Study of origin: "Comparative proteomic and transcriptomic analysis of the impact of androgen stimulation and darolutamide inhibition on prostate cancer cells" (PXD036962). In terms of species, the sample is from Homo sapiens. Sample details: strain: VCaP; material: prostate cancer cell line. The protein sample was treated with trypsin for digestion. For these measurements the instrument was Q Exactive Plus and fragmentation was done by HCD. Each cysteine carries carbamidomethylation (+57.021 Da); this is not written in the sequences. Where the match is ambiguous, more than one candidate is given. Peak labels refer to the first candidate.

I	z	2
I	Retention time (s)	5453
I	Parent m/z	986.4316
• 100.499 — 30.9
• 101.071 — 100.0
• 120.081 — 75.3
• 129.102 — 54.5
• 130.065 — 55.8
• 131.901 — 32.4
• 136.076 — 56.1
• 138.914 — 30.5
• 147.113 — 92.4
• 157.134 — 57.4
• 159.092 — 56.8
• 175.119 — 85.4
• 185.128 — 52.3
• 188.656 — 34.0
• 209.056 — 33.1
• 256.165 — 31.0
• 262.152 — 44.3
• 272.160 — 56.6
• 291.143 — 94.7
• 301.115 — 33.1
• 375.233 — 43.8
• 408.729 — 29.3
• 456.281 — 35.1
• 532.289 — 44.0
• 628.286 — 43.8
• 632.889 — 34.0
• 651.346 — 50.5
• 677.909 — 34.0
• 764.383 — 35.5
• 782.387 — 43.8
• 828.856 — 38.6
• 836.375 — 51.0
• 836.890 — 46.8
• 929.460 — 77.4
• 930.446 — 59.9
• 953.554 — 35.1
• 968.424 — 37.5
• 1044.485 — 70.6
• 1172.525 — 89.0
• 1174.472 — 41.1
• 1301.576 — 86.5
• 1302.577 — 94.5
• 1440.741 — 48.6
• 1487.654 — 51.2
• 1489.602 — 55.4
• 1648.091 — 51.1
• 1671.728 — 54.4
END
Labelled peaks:
101.071,immonium Q
1302.577,y10 13C
1172.525,y9
1301.576,y10
175.119,y1
929.460,y7
120.081,immonium F
1044.485,y8
159.092,immonium W
1671.728,y13
1487.654,y11
836.375,y13^2+
651.346,y5
262.152,y2
375.233,y3
782.387,y6
764.383,y6-H2O
301.115,b3
Hits:
#1 GDQPSWEQDFMFEISR, 0.99
Elemental formula: C87H122N22O29S | Mass error: +0.9 ppm | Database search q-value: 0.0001 | Protein: Protein unc-13 homolog B (UNC13B, O14795) | Order taken from the database: G1-Q3, P4-S5, F12-E13